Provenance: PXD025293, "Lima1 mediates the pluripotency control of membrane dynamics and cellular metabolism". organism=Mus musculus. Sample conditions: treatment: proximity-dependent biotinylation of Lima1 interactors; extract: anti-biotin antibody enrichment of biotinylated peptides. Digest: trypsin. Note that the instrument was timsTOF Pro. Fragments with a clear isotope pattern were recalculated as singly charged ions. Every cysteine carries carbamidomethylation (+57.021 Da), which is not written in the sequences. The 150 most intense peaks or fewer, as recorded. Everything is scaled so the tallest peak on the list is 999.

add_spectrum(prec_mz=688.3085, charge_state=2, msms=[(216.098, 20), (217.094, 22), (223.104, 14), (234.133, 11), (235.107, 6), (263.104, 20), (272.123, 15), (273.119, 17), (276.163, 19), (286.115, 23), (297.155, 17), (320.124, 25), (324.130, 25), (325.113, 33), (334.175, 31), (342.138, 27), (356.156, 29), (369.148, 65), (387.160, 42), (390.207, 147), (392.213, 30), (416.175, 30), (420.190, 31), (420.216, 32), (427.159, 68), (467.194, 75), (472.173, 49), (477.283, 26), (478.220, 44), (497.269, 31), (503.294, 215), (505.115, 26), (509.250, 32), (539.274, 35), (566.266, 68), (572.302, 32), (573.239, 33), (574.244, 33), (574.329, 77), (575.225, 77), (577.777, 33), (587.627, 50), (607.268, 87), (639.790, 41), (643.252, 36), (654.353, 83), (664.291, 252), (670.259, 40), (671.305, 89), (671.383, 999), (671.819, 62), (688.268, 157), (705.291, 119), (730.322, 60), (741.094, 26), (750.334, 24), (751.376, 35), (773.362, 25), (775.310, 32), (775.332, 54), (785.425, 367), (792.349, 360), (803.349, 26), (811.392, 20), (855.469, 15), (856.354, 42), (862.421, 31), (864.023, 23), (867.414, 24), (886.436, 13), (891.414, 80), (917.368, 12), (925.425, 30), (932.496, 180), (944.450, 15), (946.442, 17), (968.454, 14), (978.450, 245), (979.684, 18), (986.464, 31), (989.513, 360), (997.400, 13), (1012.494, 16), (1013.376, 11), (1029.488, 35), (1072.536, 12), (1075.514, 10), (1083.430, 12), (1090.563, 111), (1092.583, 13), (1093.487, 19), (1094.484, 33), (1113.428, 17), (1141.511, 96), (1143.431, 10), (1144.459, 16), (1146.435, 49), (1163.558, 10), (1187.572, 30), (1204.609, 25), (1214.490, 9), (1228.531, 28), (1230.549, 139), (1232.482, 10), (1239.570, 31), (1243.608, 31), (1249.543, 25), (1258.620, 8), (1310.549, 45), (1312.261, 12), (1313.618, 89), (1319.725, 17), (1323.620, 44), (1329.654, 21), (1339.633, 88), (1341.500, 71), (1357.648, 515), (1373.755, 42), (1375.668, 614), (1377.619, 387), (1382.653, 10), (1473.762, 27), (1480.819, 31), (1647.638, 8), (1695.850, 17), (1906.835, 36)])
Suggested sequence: FSYSVQGESDTR
Certainty: very strong
Modifications: none
Molecular formula: C58H86N16O23
Theoretical neutral mass: 1374.6052 Da
Mass error: -2.0 ppm
Bonds covered: 9 of 11
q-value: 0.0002
Organism: Mus musculus
Measured neutral mass: 1374.602 Da
Fragment annotation: 217.094: b2-18, 235.107: b2, 276.163: y2, 324.130: y6-17^2, 467.194: b4-18, 478.220: y4, 566.266: b5-18, 607.268: y5, 664.291: y6, 775.332: y7-17, 792.349: y7, 891.414: y8, 978.450: y9, 1083.430: b10-17, 1141.511: y10, 1228.531: y11